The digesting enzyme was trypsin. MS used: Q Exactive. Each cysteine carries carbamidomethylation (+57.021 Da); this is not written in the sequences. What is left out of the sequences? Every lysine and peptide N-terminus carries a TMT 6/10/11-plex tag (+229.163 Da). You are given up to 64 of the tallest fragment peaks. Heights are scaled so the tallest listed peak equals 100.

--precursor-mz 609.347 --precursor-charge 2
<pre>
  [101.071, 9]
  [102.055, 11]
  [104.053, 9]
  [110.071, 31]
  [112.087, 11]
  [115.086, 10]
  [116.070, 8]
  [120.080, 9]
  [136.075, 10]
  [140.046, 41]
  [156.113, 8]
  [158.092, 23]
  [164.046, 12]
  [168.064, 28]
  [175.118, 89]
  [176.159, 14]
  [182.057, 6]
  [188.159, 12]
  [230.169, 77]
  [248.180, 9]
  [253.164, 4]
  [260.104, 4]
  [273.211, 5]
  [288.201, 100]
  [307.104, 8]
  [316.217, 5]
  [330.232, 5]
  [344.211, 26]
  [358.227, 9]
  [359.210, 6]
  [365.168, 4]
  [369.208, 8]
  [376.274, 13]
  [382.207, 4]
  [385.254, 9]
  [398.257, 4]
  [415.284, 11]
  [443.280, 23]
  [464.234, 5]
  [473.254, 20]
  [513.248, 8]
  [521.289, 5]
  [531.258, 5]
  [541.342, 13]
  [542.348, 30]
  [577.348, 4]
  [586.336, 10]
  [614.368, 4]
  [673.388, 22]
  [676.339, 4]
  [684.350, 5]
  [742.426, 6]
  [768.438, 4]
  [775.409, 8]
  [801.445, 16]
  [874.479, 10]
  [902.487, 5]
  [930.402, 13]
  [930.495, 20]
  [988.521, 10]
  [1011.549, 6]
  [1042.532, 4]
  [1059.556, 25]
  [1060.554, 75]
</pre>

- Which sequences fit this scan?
  * NVVMQELR (almost certain)

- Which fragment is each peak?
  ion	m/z
Imm-Q	101.071
Imm-E	102.055
Imm-M	104.053
Imm-R-17	112.087
y1-17	158.092
y1	175.118
cleaved tag	230.169
y2	288.201
a1	316.217
b1	344.211
a2	415.284
b2	443.280
b3	542.348
b4	673.388
y5	676.339
y6	775.409
b5	801.445
y7	874.479
a6	902.487
b6	930.495

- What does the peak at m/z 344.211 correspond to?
  m/z 344.211 is b1: the first residue (N), charge 1+.